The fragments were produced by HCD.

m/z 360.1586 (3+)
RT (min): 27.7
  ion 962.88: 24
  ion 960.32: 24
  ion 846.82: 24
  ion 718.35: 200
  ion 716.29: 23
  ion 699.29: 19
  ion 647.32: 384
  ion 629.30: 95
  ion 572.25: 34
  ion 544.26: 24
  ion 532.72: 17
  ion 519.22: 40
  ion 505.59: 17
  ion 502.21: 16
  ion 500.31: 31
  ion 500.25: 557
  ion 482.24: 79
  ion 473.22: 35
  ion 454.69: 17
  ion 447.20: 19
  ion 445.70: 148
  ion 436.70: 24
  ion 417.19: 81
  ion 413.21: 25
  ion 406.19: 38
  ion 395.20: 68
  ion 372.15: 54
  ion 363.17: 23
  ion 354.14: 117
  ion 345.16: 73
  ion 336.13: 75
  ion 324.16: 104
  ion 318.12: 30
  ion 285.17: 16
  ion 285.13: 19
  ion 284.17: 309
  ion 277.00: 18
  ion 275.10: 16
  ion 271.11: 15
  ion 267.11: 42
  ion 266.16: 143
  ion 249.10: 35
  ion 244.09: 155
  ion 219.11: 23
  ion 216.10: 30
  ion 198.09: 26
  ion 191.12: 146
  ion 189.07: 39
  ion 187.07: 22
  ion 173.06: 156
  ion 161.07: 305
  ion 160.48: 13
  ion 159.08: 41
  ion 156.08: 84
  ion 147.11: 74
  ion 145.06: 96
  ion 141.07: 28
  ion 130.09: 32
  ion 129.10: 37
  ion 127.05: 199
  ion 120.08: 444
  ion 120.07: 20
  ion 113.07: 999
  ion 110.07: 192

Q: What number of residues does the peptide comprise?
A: 10 residues in total.

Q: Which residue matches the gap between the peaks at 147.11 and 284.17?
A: A difference of 137.06 is observed; it matches histidine (H), residue mass 137.06.

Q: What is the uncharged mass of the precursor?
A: 1077.454 Da. Working: subtract the proton mass 1.00728 from the m/z, then multiply by 3.

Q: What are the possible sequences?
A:
1. GMGDAFSEHK: 0.99

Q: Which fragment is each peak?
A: y(4) at 500.25 | F immonium at 120.08 | y(5) at 647.32 | y(2) at 284.17 | a(2) at 161.07 | y(6) at 718.35 | H immonium at 110.07 | int GD at 173.06 | int GDA at 244.09 | y(8)++ at 445.70 | int AF-CO at 191.12 | y(2)-H2O at 266.16 | int SEH at 354.14 | y(5)++ at 324.16 | int GD-CO at 145.06 | y(5)-H2O at 629.30 | y(7)++ at 417.19 | y(4)-H2O at 482.24 | int SEH-H2O at 336.13 | y(1) at 147.11 | y(3)-H2O at 395.20 | int EH at 267.11 | int DA-CO at 159.08 | b(2) at 189.07 | y(1)-H2O at 129.10 | int EH-H2O at 249.10 | y(1)-NH3 at 130.09 | y(3) at 413.21 | y(8)-H2O++ at 436.70 | int AF at 219.11 | int DA at 187.07

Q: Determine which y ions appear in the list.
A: y1, y2, y3, y4, y5, y6, y7 and y8.

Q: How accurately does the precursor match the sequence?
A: Error in ppm: -0.9 (calculated m/z 360.1589).

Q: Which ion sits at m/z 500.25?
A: m/z: 500.25 | Ion: y(4) | Description: the last 4 residues (SEHK), charge 1+

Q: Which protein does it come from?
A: Serpin B13 (SERPINB13, Q9UIV8), residues 304 to 313.